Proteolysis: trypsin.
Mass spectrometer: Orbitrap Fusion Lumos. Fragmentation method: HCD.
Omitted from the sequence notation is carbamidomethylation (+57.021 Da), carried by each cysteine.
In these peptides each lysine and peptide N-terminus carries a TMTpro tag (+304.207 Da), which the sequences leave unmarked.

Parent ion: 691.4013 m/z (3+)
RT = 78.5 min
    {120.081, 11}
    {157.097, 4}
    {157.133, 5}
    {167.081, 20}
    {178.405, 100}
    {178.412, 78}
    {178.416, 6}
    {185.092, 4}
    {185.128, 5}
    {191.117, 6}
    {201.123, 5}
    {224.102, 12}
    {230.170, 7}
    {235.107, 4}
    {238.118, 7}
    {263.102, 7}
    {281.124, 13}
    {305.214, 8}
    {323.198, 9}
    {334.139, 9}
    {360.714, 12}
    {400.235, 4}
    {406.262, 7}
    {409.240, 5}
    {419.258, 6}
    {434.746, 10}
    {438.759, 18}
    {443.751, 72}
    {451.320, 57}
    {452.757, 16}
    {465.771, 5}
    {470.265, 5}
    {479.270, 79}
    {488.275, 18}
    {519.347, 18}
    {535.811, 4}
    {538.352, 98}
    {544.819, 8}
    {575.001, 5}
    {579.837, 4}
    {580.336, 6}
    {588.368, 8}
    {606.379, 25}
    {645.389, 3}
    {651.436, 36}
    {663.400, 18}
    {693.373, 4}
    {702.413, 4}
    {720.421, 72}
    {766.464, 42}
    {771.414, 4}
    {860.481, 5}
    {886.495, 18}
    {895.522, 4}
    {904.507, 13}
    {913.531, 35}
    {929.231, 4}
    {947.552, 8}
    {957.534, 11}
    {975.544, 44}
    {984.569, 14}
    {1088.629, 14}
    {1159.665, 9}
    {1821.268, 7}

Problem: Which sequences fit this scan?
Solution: TLSGGPSALAFDLSK (0.99)

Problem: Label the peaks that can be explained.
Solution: 120.081: imm(F), 157.097: PS-CO internal, 157.133: AL-CO internal, 167.081: PS-H2O internal, 185.092: PS internal, 185.128: AL internal, 201.123: LS internal, 235.107: FD-CO internal, 263.102: FD internal, 305.214: tag ion, 334.139: AFD internal, 406.262: b1, 451.320: y1, 519.347: b2, 538.352: y2, 588.368: b3-H2O, 606.379: b3, 645.389: b4-H2O, 651.436: y3, 663.400: b4, 702.413: b5-H2O, 720.421: b5, 766.464: y4, 886.495: b7-H2O, 895.522: y5-H2O, 904.507: b7, 913.531: y5, 947.552: a8, 957.534: b8-H2O, 975.544: b8, 984.569: y6, 1088.629: b9, 1159.665: b10

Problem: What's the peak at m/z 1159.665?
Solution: The ion observed at m/z 1159.665 is b10. It represents the first 10 residues (TLSGGPSALA), charge 1+.

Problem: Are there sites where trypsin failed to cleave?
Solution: Missed cleavages: none.